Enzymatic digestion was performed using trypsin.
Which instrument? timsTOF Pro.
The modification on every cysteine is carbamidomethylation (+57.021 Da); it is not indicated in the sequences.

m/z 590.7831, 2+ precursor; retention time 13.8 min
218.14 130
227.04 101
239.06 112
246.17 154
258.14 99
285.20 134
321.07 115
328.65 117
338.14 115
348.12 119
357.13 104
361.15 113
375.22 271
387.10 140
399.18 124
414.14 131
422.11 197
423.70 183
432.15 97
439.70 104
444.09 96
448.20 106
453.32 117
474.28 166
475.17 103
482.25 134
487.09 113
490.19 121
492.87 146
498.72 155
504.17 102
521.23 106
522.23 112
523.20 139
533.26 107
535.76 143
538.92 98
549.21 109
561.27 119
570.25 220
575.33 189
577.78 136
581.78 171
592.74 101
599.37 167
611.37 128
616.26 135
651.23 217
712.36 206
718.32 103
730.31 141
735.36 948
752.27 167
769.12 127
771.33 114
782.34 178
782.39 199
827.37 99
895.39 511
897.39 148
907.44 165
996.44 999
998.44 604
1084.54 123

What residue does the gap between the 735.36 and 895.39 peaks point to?
The spacing comes out at 160.03. That corresponds to cysteine (C) with carbamidomethylation, residue mass 160.03.

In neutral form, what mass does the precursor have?
From (m/z − 1.00728) × 2 we get 1179.552 Da.

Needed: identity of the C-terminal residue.
Lysine [K].

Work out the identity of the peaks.
mz,ion
996.44,y8
735.36,y6
895.39,y7
375.22,y3
575.33,y5
581.78,precursor-H2O++
474.28,y4
498.72,y8++
246.17,y2
490.19,int(CTVE)
361.15,int(CTV)
448.20,y7++

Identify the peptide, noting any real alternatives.
ALTCCTVEVK (secure)